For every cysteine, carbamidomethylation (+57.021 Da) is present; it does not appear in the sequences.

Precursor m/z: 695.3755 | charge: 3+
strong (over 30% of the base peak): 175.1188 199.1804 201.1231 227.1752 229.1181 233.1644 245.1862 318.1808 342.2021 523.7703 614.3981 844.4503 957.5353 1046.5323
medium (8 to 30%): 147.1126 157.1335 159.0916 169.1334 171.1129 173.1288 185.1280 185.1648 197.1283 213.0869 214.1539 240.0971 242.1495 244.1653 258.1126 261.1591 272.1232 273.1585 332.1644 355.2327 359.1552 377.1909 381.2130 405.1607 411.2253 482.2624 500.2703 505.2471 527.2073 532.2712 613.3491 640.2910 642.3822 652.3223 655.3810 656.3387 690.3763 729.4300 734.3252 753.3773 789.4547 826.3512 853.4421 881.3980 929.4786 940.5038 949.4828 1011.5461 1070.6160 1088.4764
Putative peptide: unidentified

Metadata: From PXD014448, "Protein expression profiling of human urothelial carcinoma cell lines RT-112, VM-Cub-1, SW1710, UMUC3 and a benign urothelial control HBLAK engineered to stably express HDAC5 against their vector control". The sample analysed here came from Homo sapiens. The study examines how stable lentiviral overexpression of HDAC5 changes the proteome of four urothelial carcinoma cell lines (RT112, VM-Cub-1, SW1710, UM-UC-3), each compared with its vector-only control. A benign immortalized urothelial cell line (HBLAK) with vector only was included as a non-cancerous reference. Sample conditions: strain: UM-UC-3; material: cultured cells; genotype: HDAC5 overexpression (lentiviral); health: urothelial carcinoma; medium: DMEM GlutaMAX with 10% fetal calf serum. The peptides come from proteins digested with trypsin. Instrument and fragmentation method: Q Exactive, HCD.